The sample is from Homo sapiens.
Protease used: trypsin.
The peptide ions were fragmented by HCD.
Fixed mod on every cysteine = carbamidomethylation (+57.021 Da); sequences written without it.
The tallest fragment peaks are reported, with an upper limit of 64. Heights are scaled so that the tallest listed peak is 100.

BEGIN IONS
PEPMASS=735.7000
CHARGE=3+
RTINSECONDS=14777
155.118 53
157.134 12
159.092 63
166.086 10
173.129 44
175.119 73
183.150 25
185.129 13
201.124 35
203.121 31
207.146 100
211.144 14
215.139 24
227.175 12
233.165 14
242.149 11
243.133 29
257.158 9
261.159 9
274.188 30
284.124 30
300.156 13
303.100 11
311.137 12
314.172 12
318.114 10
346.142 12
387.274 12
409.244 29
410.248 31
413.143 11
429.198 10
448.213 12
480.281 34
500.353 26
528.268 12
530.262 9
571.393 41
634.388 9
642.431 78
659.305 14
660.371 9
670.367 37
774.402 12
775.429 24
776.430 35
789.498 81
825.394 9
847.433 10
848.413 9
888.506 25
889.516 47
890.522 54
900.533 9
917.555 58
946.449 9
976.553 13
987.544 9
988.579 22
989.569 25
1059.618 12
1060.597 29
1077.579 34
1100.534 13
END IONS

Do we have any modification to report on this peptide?
No, none.

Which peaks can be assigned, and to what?
159.092,immonium W
175.119,y1
203.121,a2
257.158,y2-NH3
274.188,y2
284.124,int PAD
300.156,int DAL
314.172,int ALE
318.114,int MDA
346.142,b3
387.274,y3
429.198,int DALE
500.353,y4
530.262,b5
571.393,y5
642.431,y6
659.305,b6
789.498,y7
900.533,y8-NH3
917.555,y8
1077.579,y9

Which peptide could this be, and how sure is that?
VMDALEPADWCQFAALIVR
Est. probability: 99%
Other possibilities: nothing close

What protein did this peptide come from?
Interleukin-1 receptor-associated kinase 1 (IRAK1, P51617), residues 33 to 51.